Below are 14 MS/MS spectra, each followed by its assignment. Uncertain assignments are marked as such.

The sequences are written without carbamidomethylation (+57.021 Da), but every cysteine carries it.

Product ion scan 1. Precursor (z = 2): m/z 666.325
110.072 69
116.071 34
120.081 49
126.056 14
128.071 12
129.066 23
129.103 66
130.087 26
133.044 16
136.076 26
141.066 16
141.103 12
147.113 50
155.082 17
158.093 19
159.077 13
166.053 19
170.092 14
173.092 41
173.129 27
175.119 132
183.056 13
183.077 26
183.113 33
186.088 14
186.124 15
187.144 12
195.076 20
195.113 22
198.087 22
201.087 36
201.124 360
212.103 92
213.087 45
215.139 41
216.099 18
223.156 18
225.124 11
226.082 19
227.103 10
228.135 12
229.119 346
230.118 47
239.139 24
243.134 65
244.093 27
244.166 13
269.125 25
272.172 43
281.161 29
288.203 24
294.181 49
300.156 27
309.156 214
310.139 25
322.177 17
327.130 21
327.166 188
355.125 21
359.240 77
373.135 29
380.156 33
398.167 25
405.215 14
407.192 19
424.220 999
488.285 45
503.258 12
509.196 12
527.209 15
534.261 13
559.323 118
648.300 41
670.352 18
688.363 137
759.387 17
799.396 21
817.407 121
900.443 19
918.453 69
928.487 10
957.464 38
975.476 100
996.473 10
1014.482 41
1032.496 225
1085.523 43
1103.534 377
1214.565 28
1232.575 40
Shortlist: {"VEAGGTEEAEALR": "99%"}
Modifications: none
Elemental formula: C54H90N16O23
Identified fragments: 1103.534 y_11, 201.124 a_2, 229.119 b_2, 1032.496 y_10, 688.363 y_6, 175.119 y_1, 817.407 y_7, 559.323 y_5, 975.476 y_9, 359.240 y_3, 918.453 y_8, 488.285 y_4, 1085.523 y_11-H2O, 173.092 int. EA-CO, 1014.482 y_10-H2O, 1232.575 y_12, 957.464 y_9-H2O, 201.087 int. EA, 1214.565 y_12-H2O, 300.156 b_3, 183.077 int. EA-H2O, 288.203 y_2, 129.066 int. AG, 198.087 int. GGT-H2O, 799.396 y_7-H2O, 158.093 y_1-NH3, 900.443 y_8-H2O, 670.352 y_6-H2O, 216.099 int. GGT, 141.066 int. GT-H2O, 186.088 int. AGG, 159.077 int. GT

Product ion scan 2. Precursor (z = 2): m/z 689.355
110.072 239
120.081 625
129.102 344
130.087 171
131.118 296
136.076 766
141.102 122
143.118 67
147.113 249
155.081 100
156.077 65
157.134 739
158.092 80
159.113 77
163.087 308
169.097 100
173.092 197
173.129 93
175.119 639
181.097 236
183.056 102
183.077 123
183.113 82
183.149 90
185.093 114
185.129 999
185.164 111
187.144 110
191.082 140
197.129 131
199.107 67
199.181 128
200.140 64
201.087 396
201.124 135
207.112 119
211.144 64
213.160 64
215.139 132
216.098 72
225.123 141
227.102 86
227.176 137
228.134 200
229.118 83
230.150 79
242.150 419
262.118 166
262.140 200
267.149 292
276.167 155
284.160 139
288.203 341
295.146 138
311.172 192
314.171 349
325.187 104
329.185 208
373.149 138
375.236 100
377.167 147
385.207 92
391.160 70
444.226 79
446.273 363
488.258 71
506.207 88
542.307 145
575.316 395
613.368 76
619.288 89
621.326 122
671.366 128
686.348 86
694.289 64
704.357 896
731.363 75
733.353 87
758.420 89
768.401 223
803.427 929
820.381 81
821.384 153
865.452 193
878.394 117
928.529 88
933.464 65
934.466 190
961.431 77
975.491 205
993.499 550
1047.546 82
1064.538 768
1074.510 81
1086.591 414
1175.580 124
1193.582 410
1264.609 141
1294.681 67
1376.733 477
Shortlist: {"LAEAW[Trp->Kynurenin]VEEAVTR": "90%"}
Modifications: oxidation to kynurenine on W5
Elemental formula: C60H96N16O21
Identified fragments: 185.129 b_2, 803.427 y_7, 704.357 y_6, 1064.538 y_9, 157.134 a_2, 175.119 y_1, 993.499 y_8, 1193.582 y_10, 575.316 y_5, 446.273 y_4, 314.171 b_3, 975.491 y_8-H2O, 276.167 y_2, 1264.609 y_11, 373.149 int. EAW[Trp->Kynurenin]-H2O, 1175.580 y_10-H2O, 375.236 y_3, 385.207 b_4, 686.348 y_6-H2O, 158.092 y_1-NH3, 391.160 int. EAW[Trp->Kynurenin]

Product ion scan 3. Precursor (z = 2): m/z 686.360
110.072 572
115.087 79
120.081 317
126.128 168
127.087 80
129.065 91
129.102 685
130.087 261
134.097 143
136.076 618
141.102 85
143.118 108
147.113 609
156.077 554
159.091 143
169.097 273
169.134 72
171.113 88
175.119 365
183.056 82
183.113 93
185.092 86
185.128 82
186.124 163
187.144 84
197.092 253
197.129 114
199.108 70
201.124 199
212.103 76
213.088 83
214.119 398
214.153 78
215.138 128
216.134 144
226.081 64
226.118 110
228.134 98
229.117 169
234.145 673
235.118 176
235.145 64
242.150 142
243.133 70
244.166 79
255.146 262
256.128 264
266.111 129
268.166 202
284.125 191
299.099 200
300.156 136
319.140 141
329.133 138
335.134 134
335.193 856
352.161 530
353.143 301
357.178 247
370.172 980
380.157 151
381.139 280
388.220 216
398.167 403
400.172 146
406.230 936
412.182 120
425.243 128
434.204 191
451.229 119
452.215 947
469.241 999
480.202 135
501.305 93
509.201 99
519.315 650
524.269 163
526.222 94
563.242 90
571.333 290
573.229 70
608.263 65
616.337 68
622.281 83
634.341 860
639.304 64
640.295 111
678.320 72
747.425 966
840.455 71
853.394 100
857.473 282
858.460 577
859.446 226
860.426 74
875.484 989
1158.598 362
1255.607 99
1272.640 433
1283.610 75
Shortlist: {"VND[Dehydrated]SVQLDIATSK": "85%", "VNDS[Dehydrated]VQLDIATSK": "5%"}
Localization is not certain.
Modifications: dehydration on D3
Elemental formula: C58H98N16O22
Identified fragments (top candidate): 875.484 y_8, 370.172 a_4, 747.425 y_7, 406.230 y_4, 634.341 y_6, 335.193 y_3, 129.102 y_1-H2O, 234.145 y_2, 519.315 y_5, 147.113 y_1, 858.460 y_8-NH3, 1272.640 y_12, 398.167 b_4, 214.119 b_2, 1158.598 y_11, 857.473 y_8-H2O, 381.139 b_4-NH3, 130.087 y_1-NH3, 197.092 b_2-NH3, 357.178 int. QLD, 388.220 y_4-H2O, 299.099 int. ND[Dehydrated]S, 201.124 int. LD-CO, 284.125 int. D[Dehydrated]SV, 229.117 int. LD, 186.124 a_2, 380.157 b_4-H2O, 216.134 y_2-H2O, 242.150 int. QL, 300.156 int. DIA, 412.182 int. D[Dehydrated]SVQ, 1255.607 y_12-NH3, 228.134 int. VQ, 501.305 y_5-H2O, 185.128 int. IA, 608.263 b_6-NH3

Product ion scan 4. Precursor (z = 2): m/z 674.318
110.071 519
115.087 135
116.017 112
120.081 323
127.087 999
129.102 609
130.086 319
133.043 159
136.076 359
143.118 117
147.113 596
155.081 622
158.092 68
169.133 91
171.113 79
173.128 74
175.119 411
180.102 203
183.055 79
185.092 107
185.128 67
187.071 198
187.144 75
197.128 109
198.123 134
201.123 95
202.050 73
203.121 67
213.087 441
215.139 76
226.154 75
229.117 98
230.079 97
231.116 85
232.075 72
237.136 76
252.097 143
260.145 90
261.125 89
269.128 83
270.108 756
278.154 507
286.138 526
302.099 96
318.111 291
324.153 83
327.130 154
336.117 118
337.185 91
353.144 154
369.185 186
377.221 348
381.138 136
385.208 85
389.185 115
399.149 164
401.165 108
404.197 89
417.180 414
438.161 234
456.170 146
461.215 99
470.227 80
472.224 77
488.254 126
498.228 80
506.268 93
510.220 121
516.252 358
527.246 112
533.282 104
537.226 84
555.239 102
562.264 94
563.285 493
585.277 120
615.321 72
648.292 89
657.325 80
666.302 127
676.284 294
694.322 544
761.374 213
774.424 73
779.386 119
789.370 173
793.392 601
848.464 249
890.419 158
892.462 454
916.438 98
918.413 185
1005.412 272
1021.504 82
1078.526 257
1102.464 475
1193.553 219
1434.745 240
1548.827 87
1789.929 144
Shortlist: {"GPN[Deamidated]GEVVMGEVMK": "99%"}
Modifications: deamidation on N3
Elemental formula: C56H94N14O20S2
Identified fragments: 127.087 a_2, 270.108 b_3, 155.081 b_2, 129.102 y_1-H2O, 793.392 y_7, 147.113 y_1, 694.322 y_6, 286.138 int. GEV, 278.154 y_2, 563.285 y_5, 892.462 y_8, 417.180 int. VMGE, 377.221 y_3, 130.086 y_1-NH3, 318.111 int. MGE, 1078.526 y_10, 438.161 b_5-H2O, 1193.553 y_11, 399.149 int. PN[Deamidated]GE, 327.130 b_4, 456.170 b_5, 252.097 b_3-H2O, 488.254 y_4-H2O, 527.246 a_6, 401.165 int. N[Deamidated]GEV, 555.239 b_6, 302.099 int. N[Deamidated]GE, 506.268 y_4, 261.125 y_2-NH3, 385.208 int. GEVV, 537.226 b_6-H2O, 1021.504 y_9

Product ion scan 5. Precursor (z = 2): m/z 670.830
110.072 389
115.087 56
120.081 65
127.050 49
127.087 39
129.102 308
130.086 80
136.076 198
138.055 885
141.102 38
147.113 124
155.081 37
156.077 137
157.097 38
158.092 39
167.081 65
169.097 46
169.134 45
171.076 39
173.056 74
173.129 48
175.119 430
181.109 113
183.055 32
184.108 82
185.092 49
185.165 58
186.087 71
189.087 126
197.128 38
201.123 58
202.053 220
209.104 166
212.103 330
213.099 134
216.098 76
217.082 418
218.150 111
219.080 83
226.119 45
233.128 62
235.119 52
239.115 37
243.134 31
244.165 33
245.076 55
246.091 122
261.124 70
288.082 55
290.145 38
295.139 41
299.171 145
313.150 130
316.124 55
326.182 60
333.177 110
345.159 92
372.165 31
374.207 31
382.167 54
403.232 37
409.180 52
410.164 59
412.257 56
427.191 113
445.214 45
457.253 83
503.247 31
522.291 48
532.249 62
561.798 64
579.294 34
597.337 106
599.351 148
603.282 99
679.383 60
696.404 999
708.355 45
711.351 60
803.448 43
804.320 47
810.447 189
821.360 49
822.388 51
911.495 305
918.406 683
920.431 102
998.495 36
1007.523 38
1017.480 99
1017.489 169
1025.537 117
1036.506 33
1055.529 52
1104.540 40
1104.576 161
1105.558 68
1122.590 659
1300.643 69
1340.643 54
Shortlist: {"AM[Oxidation]PNTNPPVIDR": "90%"}
Modifications: oxidation on M2
Elemental formula: C56H93N17O19S
Identified fragments: 696.404 y_6, 1122.590 y_10, 175.119 y_1, 911.495 y_8, 810.447 y_7, 1104.576 y_10-H2O, 599.351 y_5, 313.150 int. PNT, 1025.537 y_9, 427.191 int. PNTN, 920.431 b_9-H2O, 219.080 b_2, 1105.558 y_10-NH3, 561.798 y_10++, 679.383 y_6-NH3, 821.360 b_8-H2O, 522.291 int. PPVID, 295.139 int. PNT-H2O, 158.092 y_1-NH3, 290.145 y_2, 1007.523 y_9-H2O, 155.081 b_2-CH4SO, 403.232 y_3

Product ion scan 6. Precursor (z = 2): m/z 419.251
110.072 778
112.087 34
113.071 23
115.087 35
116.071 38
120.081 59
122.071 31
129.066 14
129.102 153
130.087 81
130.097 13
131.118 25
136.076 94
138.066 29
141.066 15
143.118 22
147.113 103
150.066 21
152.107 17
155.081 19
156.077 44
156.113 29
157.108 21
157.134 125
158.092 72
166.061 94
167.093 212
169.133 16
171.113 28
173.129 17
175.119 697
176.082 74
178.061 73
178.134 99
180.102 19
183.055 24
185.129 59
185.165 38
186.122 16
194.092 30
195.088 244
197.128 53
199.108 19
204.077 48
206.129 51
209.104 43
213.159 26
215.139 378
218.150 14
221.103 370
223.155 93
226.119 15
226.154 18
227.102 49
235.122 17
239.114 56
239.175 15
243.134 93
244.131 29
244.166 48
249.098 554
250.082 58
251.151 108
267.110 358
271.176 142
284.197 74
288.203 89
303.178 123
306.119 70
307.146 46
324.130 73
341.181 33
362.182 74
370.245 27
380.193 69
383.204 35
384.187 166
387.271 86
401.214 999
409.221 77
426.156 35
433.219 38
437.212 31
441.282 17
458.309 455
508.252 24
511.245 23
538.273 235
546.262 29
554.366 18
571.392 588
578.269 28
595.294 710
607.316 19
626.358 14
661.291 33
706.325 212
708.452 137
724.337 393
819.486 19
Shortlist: {"EHLAVIR": "50%", "EHLAVLR": "50%"}
I/L variants: identical fragment masses.
Identified fragments (top candidate): 110.072 imm(H), 175.119 y_1, 571.392 y_5, 249.098 b_2-H2O, 458.309 y_4, 267.110 b_2, 271.176 y_2-NH3, 708.452 y_6, 288.203 y_2, 387.271 y_3, 362.182 b_3-H2O, 284.197 int. LAV, 158.092 y_1-NH3, 380.193 b_3, 239.114 a_2, 433.219 b_4-H2O, 112.087 imm(R-NH3), 370.245 y_3-NH3, 157.108 y_1-H2O, 554.366 y_5-NH3, 441.282 y_4-NH3, 226.119 b_4++

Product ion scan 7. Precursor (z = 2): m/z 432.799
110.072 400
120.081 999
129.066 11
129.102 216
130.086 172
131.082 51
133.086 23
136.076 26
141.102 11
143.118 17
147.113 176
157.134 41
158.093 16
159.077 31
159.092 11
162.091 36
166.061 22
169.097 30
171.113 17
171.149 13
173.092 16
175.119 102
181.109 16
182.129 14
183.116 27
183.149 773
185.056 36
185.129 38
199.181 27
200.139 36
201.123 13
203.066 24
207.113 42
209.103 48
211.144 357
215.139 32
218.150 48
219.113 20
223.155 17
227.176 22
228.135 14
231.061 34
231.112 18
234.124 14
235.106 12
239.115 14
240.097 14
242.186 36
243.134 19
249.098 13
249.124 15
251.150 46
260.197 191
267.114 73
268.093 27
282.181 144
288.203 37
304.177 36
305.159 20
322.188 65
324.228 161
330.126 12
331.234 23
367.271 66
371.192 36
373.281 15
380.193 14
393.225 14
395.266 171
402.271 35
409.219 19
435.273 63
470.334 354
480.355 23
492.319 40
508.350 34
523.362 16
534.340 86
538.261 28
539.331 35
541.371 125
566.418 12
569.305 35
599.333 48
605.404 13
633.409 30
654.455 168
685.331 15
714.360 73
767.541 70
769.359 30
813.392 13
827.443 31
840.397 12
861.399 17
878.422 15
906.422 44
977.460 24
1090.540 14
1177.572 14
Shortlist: {"PIIAPILK": "99%"}
Modifications: none
Elemental formula: C43H77N9O9
Identified fragments: 183.149 a_2, 211.144 b_2, 470.334 y_4, 129.102 y_1-H2O, 260.197 y_2, 147.113 y_1, 130.086 y_1-NH3, 395.266 b_4, 654.455 y_6, 324.228 b_3, 282.181 int. IAP, 541.371 y_5, 767.541 y_7, 367.271 a_4, 157.134 int. IA-CO, 492.319 b_5, 185.129 int. IA, 242.186 y_2-H2O, 169.097 int. AP, 199.181 int. II-CO, 227.176 int. II, 373.281 y_3, 605.404 b_6, 141.102 int. AP-CO

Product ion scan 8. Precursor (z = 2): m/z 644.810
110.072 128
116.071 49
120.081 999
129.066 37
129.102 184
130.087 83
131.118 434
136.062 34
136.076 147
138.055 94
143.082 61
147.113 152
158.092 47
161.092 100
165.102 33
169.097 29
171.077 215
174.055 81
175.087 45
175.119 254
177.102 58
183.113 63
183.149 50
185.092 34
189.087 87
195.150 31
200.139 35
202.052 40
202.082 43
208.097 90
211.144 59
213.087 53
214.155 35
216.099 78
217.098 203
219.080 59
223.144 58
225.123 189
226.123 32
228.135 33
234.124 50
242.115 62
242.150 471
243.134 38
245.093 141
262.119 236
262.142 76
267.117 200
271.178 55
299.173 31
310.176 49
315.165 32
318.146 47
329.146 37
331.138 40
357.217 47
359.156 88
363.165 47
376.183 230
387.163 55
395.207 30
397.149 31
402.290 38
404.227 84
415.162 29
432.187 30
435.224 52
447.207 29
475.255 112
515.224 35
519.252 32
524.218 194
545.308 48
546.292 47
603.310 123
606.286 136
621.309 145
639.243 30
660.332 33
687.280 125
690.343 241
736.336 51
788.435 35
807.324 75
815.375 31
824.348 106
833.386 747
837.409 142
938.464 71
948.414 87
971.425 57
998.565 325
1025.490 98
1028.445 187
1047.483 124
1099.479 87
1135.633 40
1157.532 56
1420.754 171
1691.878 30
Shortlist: {"FNSTFSGAVNDK selected as M+2": "99%"}
Modifications: none
Elemental formula: C56H83N15O20
Identified fragments: 120.081 imm(F), 690.343 y_7, 262.119 b_2, 376.183 y_3, 129.102 y_1-H2O, 147.113 y_1, 837.409 y_8, 245.093 b_2-NH3, 603.310 y_6, 475.255 y_4, 1025.490 y_10, 359.156 y_3-NH3, 130.087 y_1-NH3, 216.099 int. SGA, 262.142 y_2, 938.464 y_9, 234.124 a_2, 363.165 int. FSGA, 546.292 y_5, 331.138 b_3-H2O, 329.146 int. VND, 228.135 int. GAV, 315.165 int. SGAV, 432.187 b_4-H2O

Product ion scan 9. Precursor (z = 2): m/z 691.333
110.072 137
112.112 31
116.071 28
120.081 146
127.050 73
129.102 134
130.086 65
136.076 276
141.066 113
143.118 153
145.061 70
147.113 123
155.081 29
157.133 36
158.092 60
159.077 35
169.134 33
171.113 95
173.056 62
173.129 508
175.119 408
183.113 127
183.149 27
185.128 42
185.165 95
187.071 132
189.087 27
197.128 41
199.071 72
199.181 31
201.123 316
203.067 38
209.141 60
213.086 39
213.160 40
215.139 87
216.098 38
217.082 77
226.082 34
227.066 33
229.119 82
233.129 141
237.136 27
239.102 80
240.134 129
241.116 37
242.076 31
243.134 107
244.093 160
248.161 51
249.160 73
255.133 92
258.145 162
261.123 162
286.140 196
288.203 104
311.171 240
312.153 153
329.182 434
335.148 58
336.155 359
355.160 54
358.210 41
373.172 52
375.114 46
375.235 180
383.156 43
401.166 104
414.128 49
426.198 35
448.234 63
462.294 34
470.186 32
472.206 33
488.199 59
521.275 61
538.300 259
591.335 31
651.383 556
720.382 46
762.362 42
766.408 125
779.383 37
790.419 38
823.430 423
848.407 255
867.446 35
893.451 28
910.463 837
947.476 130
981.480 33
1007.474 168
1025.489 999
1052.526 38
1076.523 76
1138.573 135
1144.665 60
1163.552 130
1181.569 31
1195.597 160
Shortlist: {"AN[Deamidated]GLDSGDIYSLR": "95%"}
Modifications: deamidation on N2
Elemental formula: C58H92N16O23
Identified fragments: 1025.489 y_9, 910.463 y_8, 651.383 y_5, 173.129 int. SL-CO, 823.430 y_7, 175.119 y_1, 201.123 int. SL, 136.076 imm(Y), 538.300 y_4, 286.140 int. N[Deamidated]GL, 375.235 y_3, 1007.474 y_9-H2O, 244.093 b_3, 1195.597 y_11, 143.118 int. GL-CO, 1138.573 y_10, 187.071 b_2, 183.113 int. SL-H2O, 766.408 y_6, 401.166 int. N[Deamidated]GLD, 288.203 y_2, 171.113 int. GL, 229.119 int. LD, 127.050 int. SG-H2O, 145.061 int. SG, 173.056 int. N[Deamidated]G, 521.275 y_4-NH3, 158.092 y_1-NH3, 373.172 int. GLDS, 375.114 int. DSGD, 358.210 y_3-NH3, 203.067 int. DS, 216.098 a_3, 159.077 a_2, 226.082 b_3-H2O, 227.066 b_3-NH3, 472.206 b_5

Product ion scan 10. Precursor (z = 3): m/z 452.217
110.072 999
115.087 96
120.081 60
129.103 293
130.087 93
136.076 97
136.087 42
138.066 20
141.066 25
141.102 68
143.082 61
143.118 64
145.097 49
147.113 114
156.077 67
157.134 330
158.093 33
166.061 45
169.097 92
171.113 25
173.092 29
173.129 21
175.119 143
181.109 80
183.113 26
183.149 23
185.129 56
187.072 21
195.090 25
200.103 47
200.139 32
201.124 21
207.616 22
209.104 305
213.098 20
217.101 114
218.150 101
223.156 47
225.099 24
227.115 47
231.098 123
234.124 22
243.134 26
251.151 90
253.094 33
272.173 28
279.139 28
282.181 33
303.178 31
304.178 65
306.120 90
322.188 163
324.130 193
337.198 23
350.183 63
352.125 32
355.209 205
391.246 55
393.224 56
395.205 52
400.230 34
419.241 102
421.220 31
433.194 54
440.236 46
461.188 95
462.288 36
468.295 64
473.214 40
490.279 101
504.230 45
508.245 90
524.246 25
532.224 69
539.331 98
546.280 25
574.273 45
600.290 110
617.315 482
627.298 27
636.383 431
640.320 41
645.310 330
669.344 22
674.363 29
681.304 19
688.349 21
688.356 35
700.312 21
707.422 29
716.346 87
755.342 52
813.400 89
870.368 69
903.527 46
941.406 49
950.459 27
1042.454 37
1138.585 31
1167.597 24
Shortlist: {"AAGLTADDAEHGAR": "99%"}
Modifications: none
Elemental formula: C54H87N19O22
Identified fragments: 110.072 imm(H), 324.130 int. EHG, 175.119 y_1, 115.087 a_2, 306.120 int. EHG-H2O, 870.368 y_8, 143.082 b_2, 755.342 y_7, 941.406 y_9, 200.103 b_3, 440.236 y_4, 640.320 y_6, 1042.454 y_10, 158.093 y_1-NH3, 303.178 y_3

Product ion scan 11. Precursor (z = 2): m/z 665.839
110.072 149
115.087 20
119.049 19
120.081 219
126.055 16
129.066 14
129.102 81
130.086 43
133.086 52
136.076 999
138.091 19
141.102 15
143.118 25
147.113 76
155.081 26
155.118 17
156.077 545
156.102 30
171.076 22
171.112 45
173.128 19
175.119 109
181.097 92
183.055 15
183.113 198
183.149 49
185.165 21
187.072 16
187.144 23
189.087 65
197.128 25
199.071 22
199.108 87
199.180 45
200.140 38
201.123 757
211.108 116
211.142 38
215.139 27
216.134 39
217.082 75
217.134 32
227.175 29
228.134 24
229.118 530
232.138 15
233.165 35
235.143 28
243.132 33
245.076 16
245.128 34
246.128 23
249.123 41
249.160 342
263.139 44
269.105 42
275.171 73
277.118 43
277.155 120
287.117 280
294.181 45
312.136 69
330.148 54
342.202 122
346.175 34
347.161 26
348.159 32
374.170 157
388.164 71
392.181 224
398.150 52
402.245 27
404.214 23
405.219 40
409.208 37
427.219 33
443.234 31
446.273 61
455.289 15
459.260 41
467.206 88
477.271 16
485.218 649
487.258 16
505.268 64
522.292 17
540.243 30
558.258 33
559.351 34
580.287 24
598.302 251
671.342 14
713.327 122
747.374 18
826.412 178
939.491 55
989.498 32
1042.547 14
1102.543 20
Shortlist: {"EVYILDLPTMH": "99%"}
Modifications: none
Elemental formula: C61H95N13O18S
Identified fragments: 136.076 imm(Y), 201.123 a_2, 485.218 y_4, 156.077 y_1, 229.118 b_2, 249.160 int. YI-CO, 287.117 y_2, 598.302 y_5, 392.181 b_3, 826.412 y_7, 374.170 b_3-H2O, 110.072 imm(H), 713.327 y_6, 342.202 int. ILD, 277.155 int. YI, 211.108 b_2-H2O, 181.097 int. PT-H2O, 467.206 y_4-H2O, 199.108 int. PT, 388.164 y_3, 312.136 int. PTM-H2O, 505.268 b_4, 939.491 y_8, 330.148 int. PTM, 183.149 int. LP-CO, 199.180 int. IL-CO, 171.112 int. PT-CO, 263.139 int. VY, 269.105 y_2-H2O, 211.142 int. LP, 427.219 int. DLPT, 348.159 y_6-H2O++, 443.234 int. LPTM, 227.175 int. IL, 235.143 int. VY-CO, 580.287 y_5-H2O, 477.271 a_4, 487.258 b_4-H2O, 455.289 int. ILDL

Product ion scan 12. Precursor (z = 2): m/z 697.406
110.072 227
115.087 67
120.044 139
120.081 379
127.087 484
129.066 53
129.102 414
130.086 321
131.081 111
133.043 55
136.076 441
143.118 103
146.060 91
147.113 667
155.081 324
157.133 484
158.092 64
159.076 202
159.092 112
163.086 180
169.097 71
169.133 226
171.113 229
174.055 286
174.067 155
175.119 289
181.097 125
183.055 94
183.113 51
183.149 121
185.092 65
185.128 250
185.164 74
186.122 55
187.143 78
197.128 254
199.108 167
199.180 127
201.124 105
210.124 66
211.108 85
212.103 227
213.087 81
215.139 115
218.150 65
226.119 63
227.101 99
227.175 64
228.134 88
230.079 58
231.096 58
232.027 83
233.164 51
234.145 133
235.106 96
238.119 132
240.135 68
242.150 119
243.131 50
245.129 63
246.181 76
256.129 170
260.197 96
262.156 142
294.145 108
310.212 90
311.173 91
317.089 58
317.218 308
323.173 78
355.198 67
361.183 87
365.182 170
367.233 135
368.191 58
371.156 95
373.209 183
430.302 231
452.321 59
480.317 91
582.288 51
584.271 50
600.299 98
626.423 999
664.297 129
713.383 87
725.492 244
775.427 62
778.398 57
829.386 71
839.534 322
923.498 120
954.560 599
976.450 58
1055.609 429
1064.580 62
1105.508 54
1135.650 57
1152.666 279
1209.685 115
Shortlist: {"ALGPTN[Deamidated]NVPVLGIK": "95%"}
Modifications: deamidation on N6
Elemental formula: C63H108N16O19
Species: Spodoptera frugiperda
Identified fragments: 626.423 y_6, 147.113 y_1, 954.560 y_9, 157.133 a_2, 1055.609 y_10, 129.102 y_1-H2O, 839.534 y_8, 130.086 y_1-NH3, 317.218 y_3, 1152.666 y_11, 185.128 b_2, 725.492 y_7, 430.302 y_4, 256.129 int. GPT, 367.233 int. PVLG, 238.119 int. GPT-H2O, 242.150 b_3, 1209.685 y_12, 260.197 y_2, 371.156 int. GPTN[Deamidated], 311.173 int. NVP, 480.317 int. PVLGI, 310.212 int. PVL

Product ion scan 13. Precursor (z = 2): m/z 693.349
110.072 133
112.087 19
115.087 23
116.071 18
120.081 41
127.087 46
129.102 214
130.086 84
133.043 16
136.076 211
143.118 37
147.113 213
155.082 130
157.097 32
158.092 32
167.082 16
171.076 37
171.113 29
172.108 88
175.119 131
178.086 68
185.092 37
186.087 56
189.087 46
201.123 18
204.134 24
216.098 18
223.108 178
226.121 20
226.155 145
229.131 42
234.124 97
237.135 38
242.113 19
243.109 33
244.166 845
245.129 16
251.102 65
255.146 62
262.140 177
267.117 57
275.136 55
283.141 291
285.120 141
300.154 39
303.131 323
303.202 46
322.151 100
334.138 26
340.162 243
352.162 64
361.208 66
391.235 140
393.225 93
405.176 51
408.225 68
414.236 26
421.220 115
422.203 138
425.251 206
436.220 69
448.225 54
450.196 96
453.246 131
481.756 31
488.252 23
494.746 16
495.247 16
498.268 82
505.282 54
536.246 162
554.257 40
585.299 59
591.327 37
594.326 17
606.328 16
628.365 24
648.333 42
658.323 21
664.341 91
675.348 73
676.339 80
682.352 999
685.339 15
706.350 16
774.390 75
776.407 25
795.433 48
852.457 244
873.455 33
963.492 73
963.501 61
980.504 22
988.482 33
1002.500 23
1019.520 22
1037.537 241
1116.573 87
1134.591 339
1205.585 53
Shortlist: {"YSPGQGIPSHVDK selected as M+1": "99%"}
Modifications: none
Elemental formula: C61H93N17O20
Species: Spodoptera frugiperda
Identified fragments: 682.352 y_6, 1134.591 y_11, 283.141 int. PGQ, 852.457 y_8, 340.162 int. PGQG, 1037.537 y_10, 129.102 y_1-H2O, 147.113 y_1, 136.076 imm(Y), 223.108 a_2, 262.140 y_2, 536.246 int. PSHVD, 110.072 imm(H), 453.246 int. PGQGI, 421.220 int. PSHV, 322.151 int. PSH, 664.341 y_6-H2O, 1116.573 y_11-H2O, 130.086 y_1-NH3, 498.268 y_4, 963.492 y_9-NH3, 361.208 y_3, 251.102 b_2, 352.162 int. HVD, 585.299 y_5, 405.176 b_4, 795.433 y_7, 243.109 int. GQG, 481.756 y_9-H2O++, 1019.520 y_10-H2O, 242.113 int. SPG

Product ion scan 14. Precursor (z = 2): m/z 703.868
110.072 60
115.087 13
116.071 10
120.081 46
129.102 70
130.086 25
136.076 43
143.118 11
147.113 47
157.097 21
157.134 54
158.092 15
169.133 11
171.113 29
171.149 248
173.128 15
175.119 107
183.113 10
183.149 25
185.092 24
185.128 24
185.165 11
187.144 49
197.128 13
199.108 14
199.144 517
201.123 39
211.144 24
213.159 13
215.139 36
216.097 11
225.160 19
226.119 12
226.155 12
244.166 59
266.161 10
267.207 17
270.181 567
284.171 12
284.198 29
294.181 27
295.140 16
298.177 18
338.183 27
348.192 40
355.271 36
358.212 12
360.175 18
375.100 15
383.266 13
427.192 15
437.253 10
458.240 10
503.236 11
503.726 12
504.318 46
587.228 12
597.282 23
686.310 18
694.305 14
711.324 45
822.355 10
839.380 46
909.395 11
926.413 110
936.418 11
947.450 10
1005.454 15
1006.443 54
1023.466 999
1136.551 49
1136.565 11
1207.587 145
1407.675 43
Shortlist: {"VVALPSQNCVYR selected as M+1": "99%"}
Modifications: only the fixed ones
Elemental formula: C61H100N18O18S
Identified fragments: 1023.466 y_8, 270.181 b_3, 199.144 b_2, 171.149 a_2, 1207.587 y_10, 926.413 y_7, 175.119 y_1, 1006.443 y_8-NH3, 157.134 int. AL-CO, 1136.551 y_9, 839.380 y_6, 711.324 y_5, 136.076 imm(Y), 355.271 a_4, 171.113 int. VA, 284.198 int. VAL, 338.183 y_2, 183.149 int. LP-CO, 185.128 int. AL, 185.092 int. PS, 211.144 int. LP, 597.282 y_4, 157.097 int. PS-CO, 298.177 int. LPS, 427.192 int. PSQN, 158.092 y_1-NH3, 1005.454 y_8-H2O, 694.305 y_5-NH3, 383.266 b_4, 587.228 int. PSQNC, 503.726 y_8-NH3++, 216.097 int. SQ, 503.236 y_8-H2O++, 909.395 y_7-NH3, 143.118 int. VA-CO, 437.253 y_3, 822.355 y_6-NH3

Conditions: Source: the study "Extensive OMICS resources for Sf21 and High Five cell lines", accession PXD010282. Species in the dataset: Spodoptera frugiperda and Trichoplusia ni. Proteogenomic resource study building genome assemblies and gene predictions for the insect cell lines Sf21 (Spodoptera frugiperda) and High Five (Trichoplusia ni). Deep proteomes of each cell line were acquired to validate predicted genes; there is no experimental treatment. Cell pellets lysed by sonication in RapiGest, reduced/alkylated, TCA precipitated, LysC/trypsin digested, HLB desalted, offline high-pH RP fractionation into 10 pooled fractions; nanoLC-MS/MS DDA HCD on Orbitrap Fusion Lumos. Protease for the digest: trypsin. Peaks come from MaxQuant's processed lists, in which most multiply charged fragments are given as 1+.